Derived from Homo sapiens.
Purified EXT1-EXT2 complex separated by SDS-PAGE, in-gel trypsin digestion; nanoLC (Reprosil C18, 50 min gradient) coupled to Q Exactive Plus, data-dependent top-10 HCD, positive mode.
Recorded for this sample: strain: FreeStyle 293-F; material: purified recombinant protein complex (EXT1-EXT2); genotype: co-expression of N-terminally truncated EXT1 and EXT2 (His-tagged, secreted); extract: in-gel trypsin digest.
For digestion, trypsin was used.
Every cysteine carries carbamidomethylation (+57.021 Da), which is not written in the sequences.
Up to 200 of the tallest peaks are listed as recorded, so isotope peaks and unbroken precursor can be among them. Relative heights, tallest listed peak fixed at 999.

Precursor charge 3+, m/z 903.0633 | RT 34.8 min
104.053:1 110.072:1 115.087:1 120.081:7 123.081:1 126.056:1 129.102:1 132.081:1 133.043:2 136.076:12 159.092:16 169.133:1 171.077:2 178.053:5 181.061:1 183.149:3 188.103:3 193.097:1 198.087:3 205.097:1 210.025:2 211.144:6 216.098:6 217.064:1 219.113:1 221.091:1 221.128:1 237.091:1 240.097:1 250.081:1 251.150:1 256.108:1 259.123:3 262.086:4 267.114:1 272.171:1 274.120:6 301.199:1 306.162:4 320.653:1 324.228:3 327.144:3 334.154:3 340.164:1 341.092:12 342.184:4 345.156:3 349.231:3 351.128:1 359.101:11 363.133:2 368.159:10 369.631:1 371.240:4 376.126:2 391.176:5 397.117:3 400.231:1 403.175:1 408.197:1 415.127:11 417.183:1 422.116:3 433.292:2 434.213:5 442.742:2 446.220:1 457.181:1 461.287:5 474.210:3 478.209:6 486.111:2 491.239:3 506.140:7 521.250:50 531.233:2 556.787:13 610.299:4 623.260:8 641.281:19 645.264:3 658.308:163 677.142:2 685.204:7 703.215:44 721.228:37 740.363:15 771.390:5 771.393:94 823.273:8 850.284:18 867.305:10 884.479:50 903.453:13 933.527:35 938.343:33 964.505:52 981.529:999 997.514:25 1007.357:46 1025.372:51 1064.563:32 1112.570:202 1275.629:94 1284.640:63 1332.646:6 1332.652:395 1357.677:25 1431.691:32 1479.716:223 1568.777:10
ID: [-17.0265]-QSCM[+15.9949]NTFASW[+15.9949]FGYMPLIHSQMR
Conf.: high
Elemental formula: C119H171N31O34S4
Theoretical neutral mass: 2706.1488 Da
Error: +7.1 ppm
Intensity explained: 84%
Peaks accounted for: 306.162 -> y2, 434.213 -> y3, 521.250 -> y4, 658.308 -> y5, 771.393 -> y6, 884.479 -> y7, 442.742 -> y7++, 981.529 -> y8, 1112.570 -> y9, 556.787 -> y9++, 1275.629 -> y10, 1332.652 -> y11, 1479.716 -> y12, 740.363 -> y12++, 359.101 -> b3, 506.140 -> b4, 721.228 -> b6, 641.281 -> y5-NH3, 320.653 -> y5-H2O++, 964.505 -> y8-NH3, 181.061 -> b2-H2O, 341.092 -> b3-H2O, 703.215 -> b6-H2O, 850.284 -> b7-H2O, 171.077 -> a2, 183.149 -> int. PL-CO, 188.103 -> int. NT-CO, 193.097 -> int. GY-CO, 198.087 -> int. NT-H2O, 205.097 -> int. FG, 211.144 -> int. PL, 216.098 -> int. NT, 219.113 -> int. FA, 221.091 -> int. GY, 251.150 -> int. IH, 262.086 -> int. M[+15.9949]N, 324.228 -> int. PLI, 342.184 -> int. MPL, 363.133 -> int. M[+15.9949]NT, 368.159 -> int. FGY, 422.116 -> int. CM[+15.9949]N, 461.287 -> int. PLIH, 104.053 -> imm M, 110.072 -> imm H, 120.081 -> imm F, 133.043 -> imm C(cam), 136.076 -> imm Y, 159.092 -> imm W